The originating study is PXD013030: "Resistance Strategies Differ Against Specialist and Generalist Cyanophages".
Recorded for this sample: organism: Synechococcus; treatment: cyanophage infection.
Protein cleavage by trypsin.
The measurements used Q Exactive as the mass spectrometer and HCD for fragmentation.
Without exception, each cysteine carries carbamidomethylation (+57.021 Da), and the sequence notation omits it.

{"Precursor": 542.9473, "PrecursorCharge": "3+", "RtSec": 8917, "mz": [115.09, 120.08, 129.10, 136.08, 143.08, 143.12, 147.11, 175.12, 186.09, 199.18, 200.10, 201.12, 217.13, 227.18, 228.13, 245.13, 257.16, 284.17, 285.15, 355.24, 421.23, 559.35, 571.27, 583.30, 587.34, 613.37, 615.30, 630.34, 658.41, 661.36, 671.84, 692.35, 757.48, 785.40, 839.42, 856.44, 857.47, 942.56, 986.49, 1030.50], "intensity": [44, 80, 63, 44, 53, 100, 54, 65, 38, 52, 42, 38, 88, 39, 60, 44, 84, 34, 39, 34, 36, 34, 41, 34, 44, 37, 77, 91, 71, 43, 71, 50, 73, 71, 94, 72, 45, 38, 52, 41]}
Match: GGGILAQWM(ox)LYHHK (prob. 0.50) or GGGIIAQWM(ox)LYHHK (prob. 0.50)
I/L variants: identical fragment masses.
Measured neutral mass: 1625.820 Da
What each peak is (best match): y1 at 147.11 | y2 at 284.17 | y3 at 421.23 | y7 at 1030.50 | y9++ at 615.30 | y10++ at 671.84 | y13++ at 785.40 | b4 at 285.15 | y1-H2O at 129.10 | y8-NH3++ at 571.27 | y9-CH4SO++ at 583.30 | a4 at 257.16 | internal GGI at 228.13 | internal GILA at 355.24 | immonium Y at 136.08